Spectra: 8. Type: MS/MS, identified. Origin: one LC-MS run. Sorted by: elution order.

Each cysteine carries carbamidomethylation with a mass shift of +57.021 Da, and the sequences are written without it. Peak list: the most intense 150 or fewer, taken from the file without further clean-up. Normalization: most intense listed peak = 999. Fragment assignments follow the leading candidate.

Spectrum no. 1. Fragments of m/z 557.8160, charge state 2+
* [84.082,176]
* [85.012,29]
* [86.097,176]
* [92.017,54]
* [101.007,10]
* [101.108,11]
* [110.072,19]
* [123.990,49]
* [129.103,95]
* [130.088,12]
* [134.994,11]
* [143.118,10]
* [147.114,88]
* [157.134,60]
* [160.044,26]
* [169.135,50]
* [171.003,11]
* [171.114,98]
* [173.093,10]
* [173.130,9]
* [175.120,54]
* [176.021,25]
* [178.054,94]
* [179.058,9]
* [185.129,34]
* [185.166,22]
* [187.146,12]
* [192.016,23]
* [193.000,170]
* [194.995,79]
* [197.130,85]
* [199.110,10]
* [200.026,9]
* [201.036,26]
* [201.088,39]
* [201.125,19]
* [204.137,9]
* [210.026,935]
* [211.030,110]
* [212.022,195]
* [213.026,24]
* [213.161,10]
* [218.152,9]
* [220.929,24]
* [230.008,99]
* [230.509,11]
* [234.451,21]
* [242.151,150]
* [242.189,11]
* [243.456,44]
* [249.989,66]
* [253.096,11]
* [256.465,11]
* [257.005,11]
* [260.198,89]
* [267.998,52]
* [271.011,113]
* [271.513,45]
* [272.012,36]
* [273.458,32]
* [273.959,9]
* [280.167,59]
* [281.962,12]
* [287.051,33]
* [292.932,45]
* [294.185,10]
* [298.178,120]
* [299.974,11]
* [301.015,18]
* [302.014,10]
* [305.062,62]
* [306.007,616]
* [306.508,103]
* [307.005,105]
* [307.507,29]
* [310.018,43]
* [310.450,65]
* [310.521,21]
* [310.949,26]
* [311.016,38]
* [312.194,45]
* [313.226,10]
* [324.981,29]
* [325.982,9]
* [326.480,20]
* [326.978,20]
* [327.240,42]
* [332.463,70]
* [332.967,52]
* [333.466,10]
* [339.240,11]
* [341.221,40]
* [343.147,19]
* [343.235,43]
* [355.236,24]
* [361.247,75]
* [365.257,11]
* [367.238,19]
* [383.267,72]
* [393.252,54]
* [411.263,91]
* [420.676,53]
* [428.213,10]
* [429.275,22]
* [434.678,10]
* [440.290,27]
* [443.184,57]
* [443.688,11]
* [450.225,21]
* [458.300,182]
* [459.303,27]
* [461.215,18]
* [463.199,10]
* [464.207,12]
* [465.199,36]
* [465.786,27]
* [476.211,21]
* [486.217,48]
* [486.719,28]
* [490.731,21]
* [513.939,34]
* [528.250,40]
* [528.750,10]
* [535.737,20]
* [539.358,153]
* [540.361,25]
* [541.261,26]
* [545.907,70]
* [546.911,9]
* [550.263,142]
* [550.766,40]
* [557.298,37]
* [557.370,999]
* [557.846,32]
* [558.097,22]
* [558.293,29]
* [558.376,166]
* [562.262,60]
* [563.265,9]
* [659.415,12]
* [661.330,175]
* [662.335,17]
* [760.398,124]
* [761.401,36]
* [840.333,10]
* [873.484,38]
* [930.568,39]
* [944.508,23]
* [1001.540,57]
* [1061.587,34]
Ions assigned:
- imm(L/I), 86.097
- a(2), 143.118
- b(2), 171.114
- y(1), 175.120
- b(3), 242.151
- a(4), 327.240
- b(4), 355.236
- y(4), 461.215
- y(5), 562.262
- y(5) M+1, 563.265
- y(6), 661.330
- y(6) M+1, 662.335
- y(7), 760.398
- y(7) M+1, 761.401
- y(8), 873.484
- y(10), 1001.540
Match: IGALVVTNGDR (90%)

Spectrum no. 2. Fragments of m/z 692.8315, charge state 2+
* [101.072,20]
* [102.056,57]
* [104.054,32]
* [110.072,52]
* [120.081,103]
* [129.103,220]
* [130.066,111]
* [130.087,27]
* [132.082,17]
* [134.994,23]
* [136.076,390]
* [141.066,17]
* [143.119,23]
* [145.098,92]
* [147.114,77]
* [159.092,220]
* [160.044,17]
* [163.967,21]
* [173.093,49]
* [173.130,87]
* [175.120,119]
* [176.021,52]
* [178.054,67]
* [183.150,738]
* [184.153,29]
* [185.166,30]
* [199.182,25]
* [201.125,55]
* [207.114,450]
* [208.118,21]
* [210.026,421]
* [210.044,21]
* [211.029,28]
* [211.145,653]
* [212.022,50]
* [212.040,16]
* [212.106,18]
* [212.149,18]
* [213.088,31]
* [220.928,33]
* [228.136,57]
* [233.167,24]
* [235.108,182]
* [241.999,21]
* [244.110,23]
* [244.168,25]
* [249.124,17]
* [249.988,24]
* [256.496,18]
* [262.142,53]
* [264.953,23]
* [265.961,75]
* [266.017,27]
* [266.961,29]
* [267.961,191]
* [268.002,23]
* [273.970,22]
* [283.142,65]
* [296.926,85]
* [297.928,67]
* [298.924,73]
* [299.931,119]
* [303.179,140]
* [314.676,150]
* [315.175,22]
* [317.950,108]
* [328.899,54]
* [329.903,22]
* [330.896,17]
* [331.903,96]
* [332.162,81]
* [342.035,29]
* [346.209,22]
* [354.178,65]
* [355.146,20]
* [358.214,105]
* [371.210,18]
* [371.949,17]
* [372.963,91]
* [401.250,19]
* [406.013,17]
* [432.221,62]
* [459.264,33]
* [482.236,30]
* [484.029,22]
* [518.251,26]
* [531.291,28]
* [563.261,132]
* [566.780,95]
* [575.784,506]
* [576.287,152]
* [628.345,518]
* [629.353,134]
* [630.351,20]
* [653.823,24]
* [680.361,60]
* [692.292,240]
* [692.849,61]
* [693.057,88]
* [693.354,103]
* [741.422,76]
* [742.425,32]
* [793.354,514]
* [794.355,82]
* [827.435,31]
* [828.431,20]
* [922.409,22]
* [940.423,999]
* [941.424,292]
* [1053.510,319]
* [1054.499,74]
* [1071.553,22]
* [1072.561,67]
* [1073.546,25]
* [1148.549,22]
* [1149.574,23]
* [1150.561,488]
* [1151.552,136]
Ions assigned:
- imm(Q), 101.072
- imm(E), 102.056
- imm(M), 104.054
- imm(F), 120.081
- imm(Y), 136.076
- y(1), 175.120
- internal-PL-28, 183.150
- internal-PL-28 M+1, 184.153
- a(2), 207.114
- a(2) M+1, 208.118
- internal-PL, 211.145
- b(2), 235.108
- internal-FT, 249.124
- y(2), 303.179
- b(3), 332.162
- internal-PLF, 358.214
- y(3), 432.221
- internal-PLFT, 459.264
- y(8)-18^2, 518.251
- y(4), 563.261
- y(9)-18^2, 566.780
- y(9)^2, 575.784
- y(9)^2 M+1, 576.287
- y(6), 793.354
- y(6) M+1, 794.355
- y(7)-18, 922.409
- y(7), 940.423
- y(7) M+1, 941.424
- y(8), 1053.510
- y(9), 1150.561
Match: AYPLFTEMEQR (99%)

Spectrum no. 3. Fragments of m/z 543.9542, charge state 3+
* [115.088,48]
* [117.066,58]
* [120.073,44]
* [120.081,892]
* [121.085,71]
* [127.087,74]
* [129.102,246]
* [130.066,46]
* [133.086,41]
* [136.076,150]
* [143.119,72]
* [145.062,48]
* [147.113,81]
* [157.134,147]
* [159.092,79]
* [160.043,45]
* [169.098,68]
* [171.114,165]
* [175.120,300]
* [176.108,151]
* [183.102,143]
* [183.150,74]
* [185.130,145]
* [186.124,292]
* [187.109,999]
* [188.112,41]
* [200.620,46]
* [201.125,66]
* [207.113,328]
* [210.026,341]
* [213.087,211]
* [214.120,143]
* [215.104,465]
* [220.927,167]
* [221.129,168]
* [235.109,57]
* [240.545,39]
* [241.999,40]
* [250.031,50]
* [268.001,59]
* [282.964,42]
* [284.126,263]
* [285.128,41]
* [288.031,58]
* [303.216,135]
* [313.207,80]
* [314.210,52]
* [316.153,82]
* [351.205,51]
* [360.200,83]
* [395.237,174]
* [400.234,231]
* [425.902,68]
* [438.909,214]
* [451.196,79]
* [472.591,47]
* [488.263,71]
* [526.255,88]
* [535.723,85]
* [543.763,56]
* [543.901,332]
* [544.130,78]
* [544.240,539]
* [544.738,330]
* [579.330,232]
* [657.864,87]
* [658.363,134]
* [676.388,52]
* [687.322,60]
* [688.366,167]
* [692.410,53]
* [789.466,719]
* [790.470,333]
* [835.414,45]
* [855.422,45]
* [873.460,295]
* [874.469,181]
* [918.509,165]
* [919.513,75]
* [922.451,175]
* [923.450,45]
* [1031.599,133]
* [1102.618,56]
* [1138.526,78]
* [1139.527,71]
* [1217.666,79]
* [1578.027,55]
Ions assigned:
- imm(F), 120.081
- imm(F) M+1, 121.085
- internal-AL-28, 157.134
- y(1), 175.120
- internal-AL, 185.130
- a(2), 187.109
- a(2) M+1, 188.112
- internal-VT, 201.125
- internal-PD, 213.087
- b(2), 215.104
- internal-PDA, 284.126
- internal-PDA M+1, 285.128
- y(2), 303.216
- b(3), 316.153
- y(6)^2, 395.237
- y(11)^3, 438.909
- y(12)^3, 472.591
- internal-PDALE, 526.255
- y(4), 579.330
- y(11)^2, 657.864
- y(11)^2 M+1, 658.363
- y(5), 692.410
- y(6), 789.466
- y(6) M+1, 790.470
- y(7), 918.509
- y(7) M+1, 919.513
- y(8), 1031.599
- y(10), 1217.666
Match: DVTPDALEPIFEKR (99%)

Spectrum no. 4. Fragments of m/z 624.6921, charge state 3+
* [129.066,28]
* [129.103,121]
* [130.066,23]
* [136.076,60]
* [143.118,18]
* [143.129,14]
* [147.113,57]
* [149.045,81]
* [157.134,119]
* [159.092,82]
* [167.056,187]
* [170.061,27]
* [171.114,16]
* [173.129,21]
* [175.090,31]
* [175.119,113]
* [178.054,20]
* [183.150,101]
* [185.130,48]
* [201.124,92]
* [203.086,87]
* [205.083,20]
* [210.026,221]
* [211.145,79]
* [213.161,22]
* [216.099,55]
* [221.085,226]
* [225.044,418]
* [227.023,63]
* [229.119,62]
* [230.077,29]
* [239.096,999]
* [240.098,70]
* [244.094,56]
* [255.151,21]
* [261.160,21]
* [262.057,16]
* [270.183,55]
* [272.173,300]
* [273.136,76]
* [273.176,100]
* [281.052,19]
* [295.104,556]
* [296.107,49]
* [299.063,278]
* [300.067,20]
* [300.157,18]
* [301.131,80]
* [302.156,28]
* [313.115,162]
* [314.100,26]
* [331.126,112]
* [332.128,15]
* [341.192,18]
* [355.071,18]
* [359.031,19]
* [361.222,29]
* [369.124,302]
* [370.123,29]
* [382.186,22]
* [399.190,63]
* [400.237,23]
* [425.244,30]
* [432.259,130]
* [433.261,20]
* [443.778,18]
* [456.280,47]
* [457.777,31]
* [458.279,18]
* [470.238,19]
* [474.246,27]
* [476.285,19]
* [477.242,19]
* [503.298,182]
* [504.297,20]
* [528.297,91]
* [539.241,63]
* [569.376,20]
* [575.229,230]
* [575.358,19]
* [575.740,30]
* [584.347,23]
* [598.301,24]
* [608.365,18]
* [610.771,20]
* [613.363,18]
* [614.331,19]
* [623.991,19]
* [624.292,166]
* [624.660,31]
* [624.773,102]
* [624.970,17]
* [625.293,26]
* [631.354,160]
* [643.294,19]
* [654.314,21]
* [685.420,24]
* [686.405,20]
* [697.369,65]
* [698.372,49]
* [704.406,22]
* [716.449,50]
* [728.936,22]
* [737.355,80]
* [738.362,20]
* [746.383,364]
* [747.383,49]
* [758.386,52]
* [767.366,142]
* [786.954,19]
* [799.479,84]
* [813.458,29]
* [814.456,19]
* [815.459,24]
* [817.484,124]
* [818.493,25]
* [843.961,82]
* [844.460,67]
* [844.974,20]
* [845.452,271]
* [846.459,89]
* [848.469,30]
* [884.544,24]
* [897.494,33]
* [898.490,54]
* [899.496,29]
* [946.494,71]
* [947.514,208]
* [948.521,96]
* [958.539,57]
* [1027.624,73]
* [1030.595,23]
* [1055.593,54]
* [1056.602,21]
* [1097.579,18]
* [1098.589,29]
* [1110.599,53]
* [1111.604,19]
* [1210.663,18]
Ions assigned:
- y(1), 175.119
- a(2), 201.124
- b(2), 229.119
- y(3), 361.222
- b(7)-18^2, 400.237
- internal-PLVD, 425.244
- y(4), 432.259
- y(4) M+1, 433.261
- b(4), 456.280
- b(8)^2, 457.777
- b(8)^2 M+1, 458.279
- y(5), 503.298
- y(5) M+1, 504.297
- y(10)^2, 528.297
- b(5), 569.376
- y(6)-17, 614.331
- y(6), 631.354
- b(6), 716.449
- y(7), 746.383
- y(7) M+1, 747.383
- b(7)-18, 799.479
- b(7), 817.484
- b(7) M+1, 818.493
- y(8), 845.452
- y(8) M+1, 846.459
- y(9), 958.539
- b(9), 1027.624
- y(10), 1055.593
- y(10) M+1, 1056.602
Match: LDKVIFTPLVDQAASVR (99%)

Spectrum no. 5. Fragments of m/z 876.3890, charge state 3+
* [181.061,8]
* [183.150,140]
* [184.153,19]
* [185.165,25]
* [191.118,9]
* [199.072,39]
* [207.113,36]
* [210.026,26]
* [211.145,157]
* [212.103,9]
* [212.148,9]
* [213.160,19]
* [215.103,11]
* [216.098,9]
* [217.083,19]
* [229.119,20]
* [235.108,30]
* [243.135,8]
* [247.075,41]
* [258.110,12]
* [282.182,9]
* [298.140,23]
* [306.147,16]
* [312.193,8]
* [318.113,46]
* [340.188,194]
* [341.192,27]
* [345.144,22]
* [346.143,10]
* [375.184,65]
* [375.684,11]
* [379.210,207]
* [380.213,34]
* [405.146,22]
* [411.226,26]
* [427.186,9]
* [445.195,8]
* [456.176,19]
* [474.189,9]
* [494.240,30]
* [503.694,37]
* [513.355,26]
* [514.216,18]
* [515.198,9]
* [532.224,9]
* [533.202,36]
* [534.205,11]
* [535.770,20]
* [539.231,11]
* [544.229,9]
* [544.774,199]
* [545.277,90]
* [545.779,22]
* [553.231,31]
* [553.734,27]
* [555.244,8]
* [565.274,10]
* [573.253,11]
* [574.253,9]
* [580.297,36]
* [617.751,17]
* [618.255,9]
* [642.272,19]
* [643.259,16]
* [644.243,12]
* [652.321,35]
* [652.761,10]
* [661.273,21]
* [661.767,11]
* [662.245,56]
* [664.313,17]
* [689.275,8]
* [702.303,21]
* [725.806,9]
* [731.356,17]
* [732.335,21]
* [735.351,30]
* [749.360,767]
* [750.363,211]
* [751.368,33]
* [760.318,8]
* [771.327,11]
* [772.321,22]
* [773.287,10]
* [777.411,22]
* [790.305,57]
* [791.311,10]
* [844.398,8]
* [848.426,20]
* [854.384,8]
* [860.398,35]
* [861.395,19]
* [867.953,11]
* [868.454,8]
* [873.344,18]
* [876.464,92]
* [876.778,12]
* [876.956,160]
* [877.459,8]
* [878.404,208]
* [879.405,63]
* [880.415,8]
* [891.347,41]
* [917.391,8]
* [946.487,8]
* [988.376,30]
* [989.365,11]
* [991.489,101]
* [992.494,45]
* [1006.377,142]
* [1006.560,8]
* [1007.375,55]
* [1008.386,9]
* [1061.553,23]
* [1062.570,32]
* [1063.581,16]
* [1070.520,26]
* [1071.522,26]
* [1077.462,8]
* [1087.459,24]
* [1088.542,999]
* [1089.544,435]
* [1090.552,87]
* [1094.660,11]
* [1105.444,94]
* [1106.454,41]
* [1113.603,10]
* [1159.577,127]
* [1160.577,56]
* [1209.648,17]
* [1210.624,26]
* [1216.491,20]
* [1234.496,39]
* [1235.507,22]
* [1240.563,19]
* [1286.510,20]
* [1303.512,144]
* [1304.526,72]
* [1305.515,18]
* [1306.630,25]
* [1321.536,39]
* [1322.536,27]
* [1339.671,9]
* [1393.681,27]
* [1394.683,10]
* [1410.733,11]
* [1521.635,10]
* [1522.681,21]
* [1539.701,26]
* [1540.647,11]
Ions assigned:
- internal-PL-28, 183.150
- internal-PL-28 M+1, 184.153
- internal-TD-18, 199.072
- internal-SF-28, 207.113
- internal-PL, 211.145
- internal-PL M+1, 212.148
- internal-DV, 215.103
- internal-SQ, 216.098
- internal-TD, 217.083
- internal-VE, 229.119
- internal-SF, 235.108
- internal-LE, 243.135
- b(2), 247.075
- internal-QE, 258.110
- internal-APL, 282.182
- b(3), 318.113
- internal-PLE, 340.188
- internal-PLE M+1, 341.192
- internal-SQE, 345.144
- y(7)^2, 375.184
- y(7)^2 M+1, 375.684
- y(3), 379.210
- y(3) M+1, 380.213
- b(4), 405.146
- internal-APLE, 411.226
- internal-TDVE, 445.195
- y(4), 494.240
- b(5)-18, 515.198
- b(5), 533.202
- b(5) M+1, 534.205
- y(10)-18^2, 535.770
- y(10)^2, 544.774
- y(10)^2 M+1, 545.277
- y(10)^2 M+2, 545.779
- y(5), 565.274
- y(11)^2, 580.297
- b(6)-18, 644.243
- b(6), 662.245
- y(7)-18, 731.356
- y(7)-17, 732.335
- y(7), 749.360
- y(7) M+1, 750.363
- y(7) M+2, 751.368
- b(7)-17, 773.287
- b(7), 790.305
- b(7) M+1, 791.311
- y(8)-18, 860.398
- y(8)-18 M+1, 861.395
- b(8)-18, 873.344
- y(8), 878.404
- y(8) M+1, 879.405
- y(8) M+2, 880.415
- b(8), 891.347
- b(9)-18, 988.376
- b(9)-17, 989.365
- y(9), 991.489
- y(9) M+1, 992.494
- b(9), 1006.377
- b(9) M+1, 1007.375
- b(9) M+2, 1008.386
- y(10)-18, 1070.520
- y(10)-18 M+1, 1071.522
- a(10), 1077.462
- y(10), 1088.542
- y(10) M+1, 1089.544
- y(10) M+2, 1090.552
- b(10), 1105.444
- b(10) M+1, 1106.454
- y(11), 1159.577
- y(11) M+1, 1160.577
- b(11)-18, 1216.491
- b(11), 1234.496
- b(11) M+1, 1235.507
- b(12)-18, 1303.512
- b(12)-18 M+1, 1304.526
- b(12), 1321.536
- b(12) M+1, 1322.536
- y(13), 1393.681
- y(13) M+1, 1394.683
- b(14)-18, 1521.635
Match: MDASQEQTDVESFAPLEPSADGFR (99%)
Apparently also in the isolation window: GFTQDDAHIFCTEEQLASECLR/3 at m/z 876.39, with b(3) 306.147, y(5) 664.313, y(6) 735.351, y(7) 848.426

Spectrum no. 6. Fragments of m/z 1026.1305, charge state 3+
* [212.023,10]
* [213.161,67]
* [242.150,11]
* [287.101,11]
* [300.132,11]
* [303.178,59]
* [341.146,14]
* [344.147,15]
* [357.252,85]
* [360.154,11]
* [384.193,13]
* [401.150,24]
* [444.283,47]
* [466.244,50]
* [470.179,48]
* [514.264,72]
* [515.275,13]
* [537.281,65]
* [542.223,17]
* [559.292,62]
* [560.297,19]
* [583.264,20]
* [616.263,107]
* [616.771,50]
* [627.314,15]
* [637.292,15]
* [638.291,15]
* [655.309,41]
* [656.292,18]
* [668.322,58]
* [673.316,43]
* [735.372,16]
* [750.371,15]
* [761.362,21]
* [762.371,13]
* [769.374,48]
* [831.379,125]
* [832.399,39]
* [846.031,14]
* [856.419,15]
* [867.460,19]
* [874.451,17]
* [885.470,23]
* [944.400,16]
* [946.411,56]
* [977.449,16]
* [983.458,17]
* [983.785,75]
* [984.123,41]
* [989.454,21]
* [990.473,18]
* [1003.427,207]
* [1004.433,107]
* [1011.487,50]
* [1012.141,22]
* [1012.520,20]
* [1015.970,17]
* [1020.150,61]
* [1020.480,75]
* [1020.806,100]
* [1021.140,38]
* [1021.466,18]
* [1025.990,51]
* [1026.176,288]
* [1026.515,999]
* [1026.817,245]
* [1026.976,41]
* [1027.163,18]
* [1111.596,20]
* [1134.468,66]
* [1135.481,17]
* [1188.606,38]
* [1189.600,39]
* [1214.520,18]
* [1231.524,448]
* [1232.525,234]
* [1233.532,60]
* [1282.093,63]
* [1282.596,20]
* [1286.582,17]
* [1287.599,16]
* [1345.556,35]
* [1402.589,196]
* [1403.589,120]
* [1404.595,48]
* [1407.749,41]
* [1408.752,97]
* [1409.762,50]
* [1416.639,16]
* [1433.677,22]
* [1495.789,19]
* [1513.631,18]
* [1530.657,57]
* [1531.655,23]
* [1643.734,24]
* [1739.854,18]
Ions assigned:
- internal-LV, 213.161
- internal-LQ, 242.150
- internal-DNG, 287.101
- internal-QGN, 300.132
- y(2), 303.178
- b(4)-18, 341.146
- internal-ASNS, 360.154
- internal-PMGD, 401.150
- y(3), 466.244
- y(4), 537.281
- b(6)-18, 542.223
- y(10)^2, 616.263
- b(7)-18, 655.309
- b(7)-17, 656.292
- y(5), 668.322
- b(7), 673.316
- b(8)-17, 769.374
- y(6), 831.379
- b(9)-18, 867.460
- b(9), 885.470
- y(16)-18^2, 944.400
- y(7), 946.411
- b(10)-17, 983.458
- y(8), 1003.427
- y(8) M+1, 1004.433
- y(9), 1134.468
- y(9) M+1, 1135.481
- y(10)-17, 1214.520
- y(10), 1231.524
- y(10) M+1, 1232.525
- y(10) M+2, 1233.532
- b(13), 1286.582
- y(11), 1345.556
- y(12), 1402.589
- y(12) M+1, 1403.589
- y(12) M+2, 1404.595
- b(14)-17, 1416.639
- b(14), 1433.677
- y(13)-17, 1513.631
- y(13), 1530.657
- y(13) M+1, 1531.655
- y(14), 1643.734
Match: AEASNSILVDNGDFLQGNPMGDYMAYQR (99%)

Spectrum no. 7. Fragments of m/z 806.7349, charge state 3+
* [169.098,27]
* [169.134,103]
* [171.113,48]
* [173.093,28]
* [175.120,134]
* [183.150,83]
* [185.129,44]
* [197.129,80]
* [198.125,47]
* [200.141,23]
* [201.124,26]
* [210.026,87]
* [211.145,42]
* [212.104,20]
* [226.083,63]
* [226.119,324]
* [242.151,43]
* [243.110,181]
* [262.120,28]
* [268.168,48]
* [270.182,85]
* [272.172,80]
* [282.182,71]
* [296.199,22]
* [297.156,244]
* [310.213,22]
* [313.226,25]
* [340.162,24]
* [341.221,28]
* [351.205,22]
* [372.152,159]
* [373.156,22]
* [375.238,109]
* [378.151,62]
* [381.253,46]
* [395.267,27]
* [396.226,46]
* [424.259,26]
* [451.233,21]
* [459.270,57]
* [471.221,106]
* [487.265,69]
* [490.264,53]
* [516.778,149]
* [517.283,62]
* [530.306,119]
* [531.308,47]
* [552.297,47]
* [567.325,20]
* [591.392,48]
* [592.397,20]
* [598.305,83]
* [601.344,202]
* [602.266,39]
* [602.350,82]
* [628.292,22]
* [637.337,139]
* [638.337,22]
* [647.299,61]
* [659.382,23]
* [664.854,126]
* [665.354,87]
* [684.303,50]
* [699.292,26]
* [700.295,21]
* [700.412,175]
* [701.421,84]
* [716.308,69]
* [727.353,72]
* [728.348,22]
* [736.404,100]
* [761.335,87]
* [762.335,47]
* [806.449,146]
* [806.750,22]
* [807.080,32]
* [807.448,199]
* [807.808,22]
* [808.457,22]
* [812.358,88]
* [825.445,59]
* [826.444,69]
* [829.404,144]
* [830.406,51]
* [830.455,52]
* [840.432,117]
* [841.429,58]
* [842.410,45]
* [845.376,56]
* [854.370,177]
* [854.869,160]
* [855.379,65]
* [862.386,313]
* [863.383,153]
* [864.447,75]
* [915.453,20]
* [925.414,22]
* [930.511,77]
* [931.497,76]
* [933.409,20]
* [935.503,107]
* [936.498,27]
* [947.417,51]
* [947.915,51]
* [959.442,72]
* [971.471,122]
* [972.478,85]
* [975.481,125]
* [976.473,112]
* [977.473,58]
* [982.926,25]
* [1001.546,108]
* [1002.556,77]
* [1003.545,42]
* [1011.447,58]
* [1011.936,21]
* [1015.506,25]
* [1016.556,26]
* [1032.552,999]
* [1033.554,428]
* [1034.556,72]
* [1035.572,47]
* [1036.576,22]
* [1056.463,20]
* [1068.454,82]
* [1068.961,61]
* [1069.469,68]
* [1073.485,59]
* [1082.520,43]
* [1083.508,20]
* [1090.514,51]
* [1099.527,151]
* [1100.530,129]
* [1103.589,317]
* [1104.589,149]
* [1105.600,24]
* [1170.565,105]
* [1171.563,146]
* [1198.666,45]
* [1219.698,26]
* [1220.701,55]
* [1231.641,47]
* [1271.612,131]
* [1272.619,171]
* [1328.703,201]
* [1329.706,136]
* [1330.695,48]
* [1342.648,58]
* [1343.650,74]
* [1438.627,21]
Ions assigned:
- y(1), 175.120
- b(2)-17, 226.083
- b(2), 243.110
- internal-PQA, 297.156
- internal-NPQ, 340.162
- b(3), 372.152
- b(3) M+1, 373.156
- y(3), 375.238
- internal-PAQV, 396.226
- b(4), 471.221
- y(4), 490.264
- y(9)^2, 516.778
- y(9)^2 M+1, 517.283
- y(10)^2, 552.297
- b(5), 602.266
- y(5), 637.337
- y(5) M+1, 638.337
- y(12)^2, 664.854
- y(12)^2 M+1, 665.354
- b(6), 716.308
- y(6), 736.404
- b(7)-17, 812.358
- y(8), 935.503
- y(8) M+1, 936.498
- b(8)-17, 959.442
- y(9), 1032.552
- y(9) M+1, 1033.554
- y(9) M+2, 1034.556
- b(9)-17, 1073.485
- b(9), 1090.514
- y(10), 1103.589
- y(10) M+1, 1104.589
- y(10) M+2, 1105.600
- y(11), 1231.641
- y(12), 1328.703
- y(12) M+1, 1329.706
Match: NQEVMNLFNPQAPAQVFDSIR (99%)
Apparently also in the isolation window: LAPIPVLATDIDPVATEVAAANVR/3 at m/z 806.12, with b(2) 185.129, b(3) 282.182, b(4) 395.267, y(4) 459.270, y(5) 530.306, b(6) 591.392, y(6) 601.344, y(7) 700.412, y(10) 1001.546, b(12) 1219.698

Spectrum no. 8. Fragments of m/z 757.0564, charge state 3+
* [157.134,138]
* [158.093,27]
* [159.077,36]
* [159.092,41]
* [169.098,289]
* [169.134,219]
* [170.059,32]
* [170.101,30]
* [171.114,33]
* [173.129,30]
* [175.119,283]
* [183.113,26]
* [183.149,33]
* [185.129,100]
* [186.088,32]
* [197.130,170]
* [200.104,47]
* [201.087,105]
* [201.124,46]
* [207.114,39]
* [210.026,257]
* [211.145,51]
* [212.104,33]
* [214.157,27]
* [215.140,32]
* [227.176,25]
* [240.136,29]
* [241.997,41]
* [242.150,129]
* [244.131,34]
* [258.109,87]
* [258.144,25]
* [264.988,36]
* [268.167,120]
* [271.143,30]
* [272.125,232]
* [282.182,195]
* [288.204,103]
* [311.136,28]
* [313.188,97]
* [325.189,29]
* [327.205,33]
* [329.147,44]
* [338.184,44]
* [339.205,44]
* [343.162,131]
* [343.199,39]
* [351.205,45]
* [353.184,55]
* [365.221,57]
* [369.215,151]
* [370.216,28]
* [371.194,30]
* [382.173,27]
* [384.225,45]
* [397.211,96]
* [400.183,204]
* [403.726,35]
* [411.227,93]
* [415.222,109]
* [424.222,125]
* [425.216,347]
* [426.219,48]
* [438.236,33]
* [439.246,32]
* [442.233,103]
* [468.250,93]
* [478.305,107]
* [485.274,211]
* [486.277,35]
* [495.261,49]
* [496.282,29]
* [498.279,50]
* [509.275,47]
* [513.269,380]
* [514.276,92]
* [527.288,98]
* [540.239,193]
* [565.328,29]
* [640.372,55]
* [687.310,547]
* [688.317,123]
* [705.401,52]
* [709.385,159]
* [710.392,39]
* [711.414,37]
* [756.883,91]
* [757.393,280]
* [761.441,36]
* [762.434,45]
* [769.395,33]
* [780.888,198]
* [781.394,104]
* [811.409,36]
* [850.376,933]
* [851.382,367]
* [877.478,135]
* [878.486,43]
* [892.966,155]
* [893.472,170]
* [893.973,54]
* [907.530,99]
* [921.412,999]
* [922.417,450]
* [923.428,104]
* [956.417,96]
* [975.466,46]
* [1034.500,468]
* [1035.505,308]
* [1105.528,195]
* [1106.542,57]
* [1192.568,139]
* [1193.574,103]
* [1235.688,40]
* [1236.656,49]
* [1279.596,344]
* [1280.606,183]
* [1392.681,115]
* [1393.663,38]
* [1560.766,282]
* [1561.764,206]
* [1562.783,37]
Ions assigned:
- internal-AL-28, 157.134
- y(1)-17, 158.093
- internal-SA, 159.077
- internal-PA, 169.098
- internal-PV-28, 169.134
- internal-PA M+1, 170.101
- internal-GL, 171.114
- internal-LS-28, 173.129
- y(1), 175.119
- internal-LS-18, 183.113
- internal-LP-28, 183.149
- internal-AL, 185.129
- internal-PV, 197.130
- internal-AE, 201.087
- internal-LS, 201.124
- internal-LP, 211.145
- internal-AGL, 242.150
- a(3), 244.131
- internal-EAG, 258.109
- internal-GLP, 268.167
- b(3), 272.125
- internal-PAL, 282.182
- internal-AEAG, 329.147
- y(2), 338.184
- internal-AGLP, 339.205
- b(4), 343.162
- internal-SALA, 343.199
- internal-PVPA, 365.221
- internal-PALS, 369.215
- internal-PALS M+1, 370.216
- internal-EAGL, 371.194
- b(5)-18, 382.173
- b(5), 400.183
- y(3), 425.216
- y(3) M+1, 426.219
- internal-PVPAL, 478.305
- a(6), 485.274
- a(6) M+1, 486.277
- b(6)-18, 495.261
- b(6), 513.269
- b(6) M+1, 514.276
- y(4), 540.239
- y(5), 687.310
- y(5) M+1, 688.317
- b(8), 709.385
- b(8) M+1, 710.392
- y(14)^2, 780.888
- y(14)^2 M+1, 781.394
- y(6), 850.376
- y(6) M+1, 851.382
- b(10), 877.478
- b(10) M+1, 878.486
- y(7), 921.412
- y(7) M+1, 922.417
- y(7) M+2, 923.428
- y(8), 1034.500
- y(8) M+1, 1035.505
- y(9), 1105.528
- y(10), 1192.568
- y(10) M+1, 1193.574
- y(11), 1279.596
- y(11) M+1, 1280.606
- y(12), 1392.681
- y(14), 1560.766
- y(14) M+1, 1561.764
Match: AAEAGLPVPALSSALAYFDSYR (99%)

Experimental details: Proteolysis was carried out with trypsin. The mass spectrometer was Q Exactive.